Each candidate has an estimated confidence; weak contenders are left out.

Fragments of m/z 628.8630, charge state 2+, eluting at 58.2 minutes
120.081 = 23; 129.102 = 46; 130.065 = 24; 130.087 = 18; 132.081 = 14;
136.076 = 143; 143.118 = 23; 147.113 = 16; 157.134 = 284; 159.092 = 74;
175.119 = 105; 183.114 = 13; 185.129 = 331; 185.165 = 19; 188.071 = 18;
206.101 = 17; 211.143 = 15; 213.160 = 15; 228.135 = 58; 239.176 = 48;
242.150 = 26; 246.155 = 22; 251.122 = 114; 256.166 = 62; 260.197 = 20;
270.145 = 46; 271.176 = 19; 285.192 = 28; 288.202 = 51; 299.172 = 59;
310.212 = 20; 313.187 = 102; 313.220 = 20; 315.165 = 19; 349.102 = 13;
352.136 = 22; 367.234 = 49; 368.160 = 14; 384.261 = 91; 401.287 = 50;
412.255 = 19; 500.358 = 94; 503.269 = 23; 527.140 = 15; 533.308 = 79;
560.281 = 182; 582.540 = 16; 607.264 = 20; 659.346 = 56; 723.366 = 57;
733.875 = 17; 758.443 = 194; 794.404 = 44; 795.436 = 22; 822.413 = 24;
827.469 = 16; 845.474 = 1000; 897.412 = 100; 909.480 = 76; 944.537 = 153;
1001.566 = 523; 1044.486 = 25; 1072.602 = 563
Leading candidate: ALAGVSEEVLLR (confident)
PTMs: none
Share of listed intensity explained: 70%
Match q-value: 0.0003
Peptide ends: one end was not made by the enzyme
Ions assigned:
120.081 = 23 = unassigned; 129.102 = 46 = unassigned; 130.065 = 24 = unassigned; 130.087 = 18 = unassigned; 132.081 = 14 = unassigned;
136.076 = 143 = unassigned; 143.118 = 23 = unassigned; 147.113 = 16 = unassigned; 157.134 = 284 = a2; 159.092 = 74 = unassigned;
175.119 = 105 = y1; 183.114 = 13 = unassigned; 185.129 = 331 = b2; 185.165 = 19 = int VL-28; 188.071 = 18 = unassigned;
206.101 = 17 = unassigned; 211.143 = 15 = unassigned; 213.160 = 15 = int VL; 228.135 = 58 = int AGV; 239.176 = 48 = unassigned;
242.150 = 26 = int LAG; 246.155 = 22 = unassigned; 251.122 = 114 = unassigned; 256.166 = 62 = b3; 260.197 = 20 = unassigned;
270.145 = 46 = unassigned; 271.176 = 19 = y2-17; 285.192 = 28 = a4; 288.202 = 51 = y2; 299.172 = 59 = unassigned;
310.212 = 20 = unassigned; 313.187 = 102 = b4; 313.220 = 20 = unassigned; 315.165 = 19 = int AGVS; 349.102 = 13 = unassigned;
352.136 = 22 = unassigned; 367.234 = 49 = unassigned; 368.160 = 14 = unassigned; 384.261 = 91 = y3-17; 401.287 = 50 = y3;
412.255 = 19 = b5; 500.358 = 94 = y4; 503.269 = 23 = unassigned; 527.140 = 15 = unassigned; 533.308 = 79 = unassigned;
560.281 = 182 = unassigned; 582.540 = 16 = unassigned; 607.264 = 20 = unassigned; 659.346 = 56 = unassigned; 723.366 = 57 = unassigned;
733.875 = 17 = unassigned; 758.443 = 194 = y6; 794.404 = 44 = unassigned; 795.436 = 22 = unassigned; 822.413 = 24 = unassigned;
827.469 = 16 = y7-18; 845.474 = 1000 = y7; 897.412 = 100 = unassigned; 909.480 = 76 = unassigned; 944.537 = 153 = y8;
1001.566 = 523 = y9; 1044.486 = 25 = unassigned; 1072.602 = 563 = y10

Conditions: The sample was digested using trypsin. Setup: Q Exactive, HCD.